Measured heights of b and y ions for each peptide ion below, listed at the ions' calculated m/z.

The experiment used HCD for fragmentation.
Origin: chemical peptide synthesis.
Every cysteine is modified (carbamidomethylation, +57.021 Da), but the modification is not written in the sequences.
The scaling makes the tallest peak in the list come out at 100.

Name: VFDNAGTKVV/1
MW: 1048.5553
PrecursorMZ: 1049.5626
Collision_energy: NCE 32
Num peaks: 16
217.155 4 y2
247.144 29 b2
345.250 48 y3
362.171 30 b3
446.297 11 y4
476.214 28 b4
503.319 30 y5
547.251 70 b5
574.356 24 y6
604.273 18 b6
688.399 20 y7
705.320 24 b7
803.426 13 y8
833.415 30 b8
932.484 100 b9
950.494 9 y9

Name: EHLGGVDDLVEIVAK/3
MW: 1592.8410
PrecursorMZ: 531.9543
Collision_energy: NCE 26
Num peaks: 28
147.113 6 y1
218.150 15 y2
267.109 4 b2
317.218 11 y3
329.710 17 y6++
354.669 5 b7++
380.193 5 b3
386.252 7 y7++
412.183 19 b8++
430.302 18 y4
437.214 2 b4
443.766 1 y8++
468.725 10 b9++
494.236 7 b5
518.259 4 b10++
559.345 97 y5
582.780 4 b11++
593.304 17 b6
639.322 2 b12++
658.413 100 y6
708.331 9 b7
771.497 9 y7
823.358 69 b8
886.524 7 y8
936.442 37 b9
1001.551 2 y9
1035.510 3 b10
1164.553 2 b11

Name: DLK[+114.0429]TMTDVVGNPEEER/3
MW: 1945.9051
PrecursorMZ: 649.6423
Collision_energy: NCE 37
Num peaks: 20
175.119 20 y1
229.118 5 b2
304.162 21 y2
330.153 26 y5++
433.204 17 y3
471.256 29 b3
562.247 17 y4
572.304 6 b4
659.299 84 y5
703.344 4 b5
773.342 19 y6
804.392 3 b6
830.364 100 y7
919.419 17 b7
929.432 34 y8
1018.487 8 b8
1028.501 5 y9
1143.528 2 y10
1244.575 2 y11
1375.616 2 y12

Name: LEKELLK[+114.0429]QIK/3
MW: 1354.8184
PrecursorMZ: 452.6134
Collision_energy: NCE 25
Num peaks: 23
147.113 21 y1
243.134 15 b2
260.197 9 y2
307.181 2 b5++
315.700 6 y4++
363.723 6 b6++
371.229 10 b3
372.242 7 y5++
388.255 12 y3
484.792 5 b7++
493.306 4 y7++
500.271 9 b4
548.822 7 b8++
557.353 59 y8++
613.356 41 b5
621.874 100 y9++
630.393 34 y4
726.440 14 b6
743.477 11 y5
856.561 5 y6
968.578 4 b7
985.604 7 y7
1096.636 3 b8

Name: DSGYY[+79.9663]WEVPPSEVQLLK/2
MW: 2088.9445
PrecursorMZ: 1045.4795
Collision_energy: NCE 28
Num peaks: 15
260.088 2 b3
423.151 3 b4
501.340 2 y4
600.408 2 y5
666.181 10 b5
816.483 1 y7
852.260 5 b6
913.535 4 y8
981.303 11 b7
1010.588 100 y9
1080.371 10 b8
1109.656 9 y10
1238.699 5 y11
1424.778 5 y12
1667.808 1 y13

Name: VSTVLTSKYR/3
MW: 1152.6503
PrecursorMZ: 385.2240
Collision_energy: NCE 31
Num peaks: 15
175.119 13 y1
187.108 11 b2
277.158 3 y4++
288.155 12 b3
327.682 12 y5++
338.182 10 y2
384.224 31 y6++
433.758 21 y7++
466.277 11 y3
484.282 14 y8++
527.798 24 y9++
553.309 40 y4
654.357 100 y5
767.441 97 y6
866.509 24 y7

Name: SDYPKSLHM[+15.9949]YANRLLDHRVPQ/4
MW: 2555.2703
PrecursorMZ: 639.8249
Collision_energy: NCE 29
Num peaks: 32
147.076 6 y1
203.066 20 b2
244.129 10 y2
318.682 3 y5++
366.130 8 b3
464.730 16 b8++
538.247 11 b9++
543.616 7 y13+++
564.944 1 b14+++
589.302 37 y14+++
626.997 2 y15+++
636.358 43 y5
640.981 11 b16+++
656.007 8 y16+++
659.871 13 y11++
698.706 15 y17+++
731.057 100 y18+++
738.701 1 b18+++
741.402 29 y12++
751.385 4 y6
771.723 2 b19+++
785.411 21 y19+++
791.393 7 b7
814.920 20 y13++
823.753 4 y20+++
864.469 2 y7
883.449 5 y14++
928.452 3 b8
939.991 2 y15++
977.553 1 y8
983.507 9 y16++
1047.555 1 y17++

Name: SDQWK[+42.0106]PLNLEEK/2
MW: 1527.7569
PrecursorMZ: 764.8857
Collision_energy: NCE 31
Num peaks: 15
147.113 5 y1
203.066 7 b2
276.155 3 y2
331.125 20 b3
405.198 3 y3
506.787 2 y8++
517.204 11 b4
518.282 4 y4
599.827 3 y9++
632.325 7 y5
687.310 8 b5
745.409 3 y6
842.462 100 y7
1012.567 25 y8
1198.647 10 y9

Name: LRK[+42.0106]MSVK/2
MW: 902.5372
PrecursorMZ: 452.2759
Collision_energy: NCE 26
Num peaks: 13
147.113 80 y1
246.181 11 y2
270.192 2 b2
329.689 12 b5++
333.213 5 y3
379.223 2 b6++
395.734 2 y6++
440.298 2 b3
464.254 2 y4
571.338 13 b4
634.359 8 y5
658.370 48 b5
757.439 100 b6

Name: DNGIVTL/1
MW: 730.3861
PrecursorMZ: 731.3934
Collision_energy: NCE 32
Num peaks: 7
230.077 22 b2
233.150 7 y2
287.099 100 b3
332.218 1 y3
400.183 34 b4
499.251 4 b5
600.299 1 b6

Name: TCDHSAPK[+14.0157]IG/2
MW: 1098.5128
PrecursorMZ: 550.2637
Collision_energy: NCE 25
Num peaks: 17
189.123 7 y2
262.086 34 b2
362.211 80 y7++
377.113 14 b3
419.725 61 y8++
428.287 88 y4
456.206 56 b8++
499.324 42 y5
499.740 55 y9++
512.748 100 b9++
514.171 47 b4
586.356 100 y6
601.203 32 b5
672.241 78 b6
723.415 38 y7
838.442 78 y8
911.404 15 b8

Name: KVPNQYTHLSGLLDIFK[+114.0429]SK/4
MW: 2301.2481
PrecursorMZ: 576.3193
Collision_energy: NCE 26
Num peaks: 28
147.113 1 y1
228.171 4 b2
234.145 10 y2
312.179 11 y4++
368.721 8 y5++
390.208 3 b10+++
426.235 3 y6++
476.283 29 y3
482.777 2 y7++
484.751 1 b8++
522.947 1 b14+++
541.293 2 b9++
567.325 1 b5
584.809 2 b10++
613.320 13 b11++
623.351 66 y4
669.862 54 b12++
690.377 3 b17+++
692.369 9 y17+++
725.392 2 y18+++
726.404 16 b13++
736.435 12 y5
783.917 100 b14++
831.436 1 b7
840.459 17 b15++
851.462 17 y6
913.994 2 b16++
964.546 1 y7

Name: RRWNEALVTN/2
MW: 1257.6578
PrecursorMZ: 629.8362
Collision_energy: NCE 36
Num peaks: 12
133.061 54 y1
234.108 43 y2
371.691 49 b5++
407.209 64 b6++
463.751 100 b7++
499.289 52 b3
513.286 42 b8++
563.809 22 b9++
613.332 9 b4
742.374 9 b5
813.411 18 b6
926.495 21 b7